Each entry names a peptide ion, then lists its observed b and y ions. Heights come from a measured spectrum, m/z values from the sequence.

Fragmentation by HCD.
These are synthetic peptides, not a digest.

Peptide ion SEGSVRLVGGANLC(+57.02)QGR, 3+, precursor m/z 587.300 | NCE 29
175.119 2 y(1)
217.082 18 b(2)
232.140 3 y(2)
260.618 1 y(4)^2
274.103 3 b(3)
308.656 1 b(6)^2
317.160 2 y(5)^2
360.199 7 y(3)
365.198 1 b(7)^2
374.182 1 y(6)^2
520.230 26 y(4)
564.294 2 b(12)^2
616.305 3 b(6)
620.836 2 b(13)^2
633.314 10 y(5)
650.849 3 y(12)^2
700.383 8 y(13)^2
729.389 5 b(7)
743.899 6 y(14)^2
747.357 9 y(6)
772.410 100 y(15)^2
818.394 1 y(7)
828.457 7 b(8)
836.931 4 y(16)^2
875.415 2 y(8)
885.479 2 b(9)
932.437 10 y(9)
942.500 4 b(10)
1013.537 5 b(11)
1127.580 6 b(12)

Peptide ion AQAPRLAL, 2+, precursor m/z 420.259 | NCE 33
132.102 5 y(1)
200.103 39 b(2)
203.139 1 y(2)
271.140 5 b(3)
285.192 3 y(5)^2
472.324 4 y(4)
524.294 1 b(5)
569.377 58 y(5)
637.378 2 b(6)
640.414 100 y(6)
708.415 2 b(7)
768.473 3 y(7)

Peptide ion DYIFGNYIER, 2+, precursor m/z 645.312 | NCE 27
175.119 5 y(1)
279.098 84 b(2)
304.162 4 y(2)
392.182 25 b(3)
417.246 5 y(3)
449.725 4 y(7)^2
506.267 5 y(8)^2
539.250 2 b(4)
580.309 5 y(4)
694.352 7 y(5)
751.373 59 y(6)
898.442 100 y(7)
1011.526 19 y(8)

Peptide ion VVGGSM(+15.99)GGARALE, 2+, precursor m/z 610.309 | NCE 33
148.060 13 y(1)
199.144 55 b(2)
256.166 10 b(3)
261.145 7 y(2)
313.187 3 b(4)
332.182 1 y(3)
337.185 1 y(7)^2
400.219 2 b(5)
410.703 12 y(8)^2
444.721 2 b(10)^2
454.219 10 y(9)^2
480.240 5 b(11)^2
482.729 3 y(10)^2
488.283 7 y(4)
511.240 14 y(11)^2
536.782 1 b(12)^2
559.320 6 y(5)
560.774 21 y(12)^2
616.341 14 y(6)
673.363 57 y(7)
820.398 14 y(8)
888.436 2 b(10)
907.430 10 y(9)
959.473 2 b(11)
964.452 13 y(10)
1021.473 100 y(11)
1120.542 6 y(12)

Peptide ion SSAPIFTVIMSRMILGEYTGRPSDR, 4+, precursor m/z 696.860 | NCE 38
175.071 10 b(2)
175.119 66 y(1)
246.108 3 b(3)
343.161 3 b(4)
474.231 15 y(4)
476.236 24 y(8)^2
569.268 8 y(10)^2
623.642 6 y(16)^3
625.810 5 y(11)^2
661.336 6 y(17)^3
694.359 13 y(18)^3
728.042 44 y(19)^3
747.872 10 y(13)^2
771.069 6 b(21)^3
777.065 100 y(20)^3
814.759 31 y(21)^3
847.110 37 y(22)^3
870.789 5 y(23)^3
991.501 5 y(17)^2
1078.050 13 b(20)^2
1134.586 8 b(11)
1156.100 6 b(21)^2

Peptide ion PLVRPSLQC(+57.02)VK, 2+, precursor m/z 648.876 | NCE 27
147.113 9 y(1)
211.144 100 b(2)
246.181 6 y(2)
310.213 50 b(3)
406.212 4 y(3)
446.274 4 b(8)^2
466.314 4 b(4)
526.289 14 b(9)^2
575.824 3 b(10)^2
763.482 3 b(7)
831.439 4 y(7)
1051.572 6 b(9)
1086.609 1 y(9)
1150.640 7 b(10)

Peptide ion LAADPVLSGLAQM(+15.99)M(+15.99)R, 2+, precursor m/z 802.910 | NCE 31
175.119 5 y(1)
185.128 86 b(2)
256.166 22 b(3)
322.154 5 y(2)
371.193 58 b(4)
463.215 2 y(8)^2
468.245 14 b(5)
469.190 9 y(3)
519.757 7 y(9)^2
567.314 34 b(6)
569.291 3 y(10)^2
597.248 19 y(4)
617.818 48 y(11)^2
668.285 36 y(5)
675.331 1 y(12)^2
680.398 15 b(7)
767.430 6 b(8)
781.370 12 y(6)
824.451 5 b(9)
838.391 51 y(7)
925.423 100 y(8)
937.535 2 b(10)
1008.572 1 b(11)
1038.507 65 y(9)
1137.575 13 y(10)
1234.628 52 y(11)
1349.655 5 y(12)
1420.692 4 y(13)

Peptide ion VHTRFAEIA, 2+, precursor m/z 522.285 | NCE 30
203.139 22 y(2)
237.135 42 b(2)
338.182 3 b(3)
356.698 8 b(6)^2
421.219 100 b(7)^2
472.751 53 y(8)^2
477.761 34 b(8)^2
494.283 7 b(4)
641.352 3 b(5)
706.388 4 y(6)
712.389 11 b(6)
807.436 60 y(7)
841.432 100 b(7)
944.495 5 y(8)
954.516 7 b(8)

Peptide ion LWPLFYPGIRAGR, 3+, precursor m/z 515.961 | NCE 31
300.171 10 b(2)
363.722 4 y(7)^2
445.254 6 y(8)^2
518.788 32 y(9)^2
575.330 17 y(10)^2
623.856 100 y(11)^2
726.437 4 y(7)

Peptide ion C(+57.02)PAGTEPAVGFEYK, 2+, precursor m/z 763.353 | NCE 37
147.113 40 y(1)
258.091 31 b(2)
310.176 78 y(2)
329.128 94 b(3)
386.149 15 b(4)
439.219 16 y(3)
487.197 13 b(5)
586.287 17 y(4)
616.240 13 b(6)
643.309 56 y(5)
742.377 33 y(6)
784.329 10 b(8)
813.414 10 y(7)
910.467 100 y(8)
1197.579 18 y(11)
1268.616 14 y(12)

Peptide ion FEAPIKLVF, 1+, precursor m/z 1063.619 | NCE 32
265.155 4 y(2)
277.118 21 b(2)
348.155 24 b(3)
445.208 24 b(4)
506.334 38 y(4)
558.292 24 b(5)
686.387 15 b(6)
716.471 20 y(6)
787.508 12 y(7)
799.471 100 b(7)
898.540 54 b(8)

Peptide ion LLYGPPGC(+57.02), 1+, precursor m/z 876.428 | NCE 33
179.048 3 y(1)
227.175 3 b(2)
236.070 4 y(2)
333.123 33 y(3)
390.239 2 b(3)
430.175 100 y(4)
447.260 3 b(4)
487.197 21 y(5)
544.313 1 b(5)
650.260 4 y(6)

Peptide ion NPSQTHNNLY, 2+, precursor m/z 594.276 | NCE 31
182.081 65 y(1)
212.103 38 b(2)
295.165 18 y(2)
299.135 8 b(3)
333.154 7 b(6)^2
390.175 100 b(7)^2
427.194 3 b(4)
447.197 94 b(8)^2
503.739 13 b(9)^2
523.251 2 y(4)
528.241 5 b(5)
537.254 25 y(9)^2
660.310 6 y(5)
665.300 7 b(6)
761.358 10 y(6)
779.343 12 b(7)
889.416 5 y(7)
893.386 20 b(8)
976.448 12 y(8)
1006.470 5 b(9)
1073.501 3 y(9)